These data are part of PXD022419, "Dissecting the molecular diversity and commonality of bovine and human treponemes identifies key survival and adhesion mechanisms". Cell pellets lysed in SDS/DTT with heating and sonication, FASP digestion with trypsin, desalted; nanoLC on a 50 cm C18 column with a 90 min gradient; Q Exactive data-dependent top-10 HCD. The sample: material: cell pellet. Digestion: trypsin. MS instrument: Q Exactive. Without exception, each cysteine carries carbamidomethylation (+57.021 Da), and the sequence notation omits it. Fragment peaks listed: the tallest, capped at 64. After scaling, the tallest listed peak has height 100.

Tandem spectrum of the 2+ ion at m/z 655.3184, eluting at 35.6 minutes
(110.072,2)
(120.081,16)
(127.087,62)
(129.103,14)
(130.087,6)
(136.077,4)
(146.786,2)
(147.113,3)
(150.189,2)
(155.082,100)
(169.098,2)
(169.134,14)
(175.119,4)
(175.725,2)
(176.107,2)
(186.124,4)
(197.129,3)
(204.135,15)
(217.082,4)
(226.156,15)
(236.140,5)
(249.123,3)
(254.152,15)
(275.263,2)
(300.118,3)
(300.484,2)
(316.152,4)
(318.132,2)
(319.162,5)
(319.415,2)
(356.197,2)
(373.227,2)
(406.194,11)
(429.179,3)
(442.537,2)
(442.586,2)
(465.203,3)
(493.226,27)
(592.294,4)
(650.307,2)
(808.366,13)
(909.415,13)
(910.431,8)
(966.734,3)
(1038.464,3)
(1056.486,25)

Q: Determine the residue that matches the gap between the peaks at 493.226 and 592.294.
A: Measured gap 99.068 versus residue mass 99.068: a match to valine (V).

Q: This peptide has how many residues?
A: Residues: 13.

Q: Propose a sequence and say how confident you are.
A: GPVFTSEVSSDGK [almost certain]

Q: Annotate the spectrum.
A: 120.081 is imm F; 127.087 is a2; 129.103 is y1-18; 130.087 is y1-17; 147.113 is y1; 155.082 is b2; 169.134 is PV-28 internal; 186.124 is y2-18; 197.129 is PV internal; 204.135 is y2; 217.082 is SE internal; 226.156 is a3; 236.140 is b3-18; 249.123 is FT internal; 254.152 is b3; 300.118 is TSE-18 internal; 316.152 is SEV internal; 318.132 is TSE internal; 319.162 is y3; 406.194 is y4; 493.226 is y5; 592.294 is y6; 808.366 is y8; 909.415 is y9; 1056.486 is y10

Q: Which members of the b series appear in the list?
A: b2 and b3.